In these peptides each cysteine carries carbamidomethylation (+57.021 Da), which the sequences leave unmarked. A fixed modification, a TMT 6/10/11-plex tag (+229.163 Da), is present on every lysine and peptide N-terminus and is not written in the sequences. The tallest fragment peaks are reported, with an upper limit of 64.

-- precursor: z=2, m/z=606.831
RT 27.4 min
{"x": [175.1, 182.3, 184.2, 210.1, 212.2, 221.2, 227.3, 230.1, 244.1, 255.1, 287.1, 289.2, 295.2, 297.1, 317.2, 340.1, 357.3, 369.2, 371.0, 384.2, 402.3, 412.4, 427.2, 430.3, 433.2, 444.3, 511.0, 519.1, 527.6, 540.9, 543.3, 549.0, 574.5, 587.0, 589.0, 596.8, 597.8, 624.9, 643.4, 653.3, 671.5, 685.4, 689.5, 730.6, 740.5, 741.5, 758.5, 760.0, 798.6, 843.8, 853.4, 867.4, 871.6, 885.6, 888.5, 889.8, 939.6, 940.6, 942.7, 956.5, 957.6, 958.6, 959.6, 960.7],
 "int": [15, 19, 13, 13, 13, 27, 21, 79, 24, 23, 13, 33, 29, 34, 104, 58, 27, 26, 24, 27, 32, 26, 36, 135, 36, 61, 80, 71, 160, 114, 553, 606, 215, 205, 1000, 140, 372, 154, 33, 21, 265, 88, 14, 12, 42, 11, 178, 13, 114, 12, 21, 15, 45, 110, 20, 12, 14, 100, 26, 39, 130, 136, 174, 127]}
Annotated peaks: 175.1 (y1 +R), 317.2 (b1 +S), 430.3 (b2 +L), 543.3 (b3 +L), 671.5 (b4 +Q), 758.5 (b5 +S), 871.6 (b6 +L), 244.1 (y2-H3PO4), 357.3 (y3-H3PO4), 444.3 (y4-H3PO4), 685.4 (y6-H3PO4), 798.6 (y7-H3PO4), 412.4 (b2-H2O), 740.5 (b5-H2O), 940.6 (b7-H3PO4), 289.2 (a1), 402.3 (a2), 643.4 (a4), 597.8 (prec-H2O++)
Best match: SLLQSLS(+79.97)R
Estimated confidence: very strong, 99%
Molecular formula: C46[13C]4H91N13[15N]O18P | Backbone bonds with an ion: 7 of 7 | Protein: Unconventional myosin-IXb (MYO9B, Q13459) | Position in protein: 762-769 | Species: Homo sapiens | Residues the ladder does not order: none

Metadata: In terms of species, the sample is from Homo sapiens. Sample details: strain: ALL-5 primary acute lymphoblastic leukemia cells; material: cells (G1 phase, elutriated); health: acute lymphoblastic leukemia; medium: Iscove's Modified Dulbecco's Medium with supplements; extract: phosphopeptide enriched (TiO2 and Fe-NTA). The peptides result from digestion with trypsin. Source instrument: Orbitrap Fusion Lumos. The fragment scans are low resolution (about ±0.5 m/z).